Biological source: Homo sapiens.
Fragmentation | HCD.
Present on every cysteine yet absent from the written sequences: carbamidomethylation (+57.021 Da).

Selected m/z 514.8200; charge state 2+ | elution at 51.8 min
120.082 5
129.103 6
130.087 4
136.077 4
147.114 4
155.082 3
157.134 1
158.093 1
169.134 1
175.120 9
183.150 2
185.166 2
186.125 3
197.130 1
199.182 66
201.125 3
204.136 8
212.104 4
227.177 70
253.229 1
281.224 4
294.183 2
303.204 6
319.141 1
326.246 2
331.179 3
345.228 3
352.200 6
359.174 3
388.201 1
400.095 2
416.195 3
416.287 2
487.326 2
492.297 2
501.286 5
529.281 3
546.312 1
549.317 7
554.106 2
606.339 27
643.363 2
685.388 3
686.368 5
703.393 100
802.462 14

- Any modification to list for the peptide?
  Modifications to report: none.

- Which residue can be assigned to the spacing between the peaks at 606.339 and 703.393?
  It works out to 97.054, which fits proline (P) (residue mass 97.053).

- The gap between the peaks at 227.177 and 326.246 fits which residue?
  The gap equals 99.069 and corresponds to valine (V), which has a residue mass of 99.068.

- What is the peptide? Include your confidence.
  - ILVPGGFGIR 99%

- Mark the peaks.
  175.120 y1, 345.228 y3, 492.297 y4, 549.317 y5, 606.339 y6, 703.393 y7, 352.200 y7 2+, 802.462 y8, 227.177 b2, 326.246 b3, 158.093 y1-NH3, 686.368 y7-NH3, 199.182 a2, 155.082 internal PG, 169.134 internal VP-CO, 197.130 internal VP, 212.104 internal PGG, 319.141 internal GGFG, 359.174 internal PGGF, 416.195 internal PGGFG, 529.281 internal PGGFGI, 120.082 F immonium

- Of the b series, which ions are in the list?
  b2 and b3.

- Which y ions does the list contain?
  y1, y3, y4, y5, y6, y7 and y8.